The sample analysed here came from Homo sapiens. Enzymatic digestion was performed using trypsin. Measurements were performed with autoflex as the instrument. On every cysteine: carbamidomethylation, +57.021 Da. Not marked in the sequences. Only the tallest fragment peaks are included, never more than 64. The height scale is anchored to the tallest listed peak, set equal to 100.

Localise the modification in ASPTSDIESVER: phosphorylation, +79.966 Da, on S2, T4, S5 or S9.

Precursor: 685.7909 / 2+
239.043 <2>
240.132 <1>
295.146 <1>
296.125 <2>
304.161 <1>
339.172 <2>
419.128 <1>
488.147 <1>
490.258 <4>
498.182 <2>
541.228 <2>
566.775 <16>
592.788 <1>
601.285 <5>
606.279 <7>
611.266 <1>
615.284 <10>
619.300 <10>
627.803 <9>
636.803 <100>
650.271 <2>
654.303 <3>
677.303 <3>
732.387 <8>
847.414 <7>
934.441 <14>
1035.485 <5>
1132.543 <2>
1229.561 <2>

The site of modification is S2; the peptide is AS[Phospho]PTSDIESVER. A modification at S2 accounts for b2 at 239.043, y10^2+ at 566.775 and y9 at 1035.485, whereas one at T4 does not. The modification must be on S2, not on S5, to fit y10^2+ at 566.775, y8 at 934.441 and y9 at 1035.485. The ions y10^2+ at 566.775, y5 at 619.300 and y8 at 934.441 fit S2 and not S9.

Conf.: 0.99
Interpreted peaks: 239.043 = b2 | 304.161 = y2 | 419.128 = b4-H2O | 490.258 = y4 | 541.228 = b6-H3PO4 | 566.775 = y10^2+ | 601.285 = y5-H2O | 619.300 = y5 | 636.803 = precursor-H3PO4^2+ | 650.271 = y11^2+ | 654.303 = b7-H3PO4 | 732.387 = y6 | 847.414 = y7 | 934.441 = y8 | 1035.485 = y9 | 1132.543 = y10